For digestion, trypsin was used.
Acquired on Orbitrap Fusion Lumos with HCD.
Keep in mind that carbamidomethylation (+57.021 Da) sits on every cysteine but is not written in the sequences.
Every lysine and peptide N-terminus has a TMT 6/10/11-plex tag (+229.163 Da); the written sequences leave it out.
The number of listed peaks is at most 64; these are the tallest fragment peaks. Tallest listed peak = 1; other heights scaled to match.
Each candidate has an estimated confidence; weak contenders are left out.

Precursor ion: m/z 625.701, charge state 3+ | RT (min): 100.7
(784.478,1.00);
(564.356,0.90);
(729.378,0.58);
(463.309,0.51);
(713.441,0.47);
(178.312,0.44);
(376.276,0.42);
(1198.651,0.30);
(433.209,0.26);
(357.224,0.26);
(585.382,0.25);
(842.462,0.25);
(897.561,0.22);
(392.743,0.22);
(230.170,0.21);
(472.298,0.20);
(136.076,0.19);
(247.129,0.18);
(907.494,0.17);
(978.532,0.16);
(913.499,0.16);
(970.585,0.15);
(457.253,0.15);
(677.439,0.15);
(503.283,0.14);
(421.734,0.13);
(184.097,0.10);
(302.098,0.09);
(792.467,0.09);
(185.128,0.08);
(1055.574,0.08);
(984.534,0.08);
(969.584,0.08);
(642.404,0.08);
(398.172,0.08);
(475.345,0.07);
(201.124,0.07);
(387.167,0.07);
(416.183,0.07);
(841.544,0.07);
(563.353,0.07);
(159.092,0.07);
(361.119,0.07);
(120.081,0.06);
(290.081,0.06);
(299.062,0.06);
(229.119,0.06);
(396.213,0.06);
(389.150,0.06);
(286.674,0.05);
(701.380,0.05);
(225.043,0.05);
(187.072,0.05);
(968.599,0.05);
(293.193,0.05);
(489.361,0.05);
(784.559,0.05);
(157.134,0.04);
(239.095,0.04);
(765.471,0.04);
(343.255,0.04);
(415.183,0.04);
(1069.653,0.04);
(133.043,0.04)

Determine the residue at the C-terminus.
K (lysine).

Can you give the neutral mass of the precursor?
Neutral mass: 1874.081 Da; formula: (m/z − 1.00728) × 3.

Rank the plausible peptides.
{"LEIQAIADDITSK": "99%"}

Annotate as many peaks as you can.
| m/z | ion |
|---|---|
| 157.13 | int(AI-28) |
| 185.13 | int(AI) |
| 187.07 | int(AD) |
| 201.12 | int(DI-28) |
| 229.12 | int(DI) |
| 230.17 | whole tag |
| 302.10 | int(ADD) |
| 343.26 | b1 |
| 376.28 | y1 |
| 415.18 | int(IADD) |
| 463.31 | y2 |
| 472.30 | b2 |
| 564.36 | y3 |
| 585.38 | b3 |
| 677.44 | y4 |
| 713.44 | b4 |
| 784.48 | b5 |
| 792.47 | y5 |
| 897.56 | b6 |
| 907.49 | y6 |
| 968.60 | b7 |
| 978.53 | y7 |
| 1198.65 | b9 |